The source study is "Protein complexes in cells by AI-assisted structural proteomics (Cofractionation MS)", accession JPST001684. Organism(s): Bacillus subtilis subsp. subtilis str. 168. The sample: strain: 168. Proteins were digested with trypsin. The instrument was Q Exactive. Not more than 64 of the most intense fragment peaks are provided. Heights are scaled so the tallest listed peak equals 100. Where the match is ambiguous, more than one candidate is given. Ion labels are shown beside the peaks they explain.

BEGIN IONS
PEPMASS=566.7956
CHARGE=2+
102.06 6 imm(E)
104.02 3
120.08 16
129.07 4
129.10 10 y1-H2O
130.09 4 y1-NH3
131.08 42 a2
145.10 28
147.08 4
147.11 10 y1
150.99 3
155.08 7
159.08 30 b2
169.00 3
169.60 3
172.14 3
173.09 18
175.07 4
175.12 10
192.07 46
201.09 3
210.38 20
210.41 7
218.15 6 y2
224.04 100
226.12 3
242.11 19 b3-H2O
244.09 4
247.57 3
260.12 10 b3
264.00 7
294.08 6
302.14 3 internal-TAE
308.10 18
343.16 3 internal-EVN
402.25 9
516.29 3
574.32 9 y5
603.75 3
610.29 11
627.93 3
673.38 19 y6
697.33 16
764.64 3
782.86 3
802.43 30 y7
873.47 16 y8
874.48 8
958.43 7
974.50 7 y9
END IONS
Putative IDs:
#1 SATAEVNELAK, probability 0.99
Mods: none; Molecular formula: C47H81N13O19; Mass error: -0.5 ppm; Cleavages seen: 7 of 10; Protein: Uncharacterized ATP-dependent helicase YprA (yprA, P50830); Location: 272-282; Species: Bacillus subtilis; Observed mass: 1131.577 Da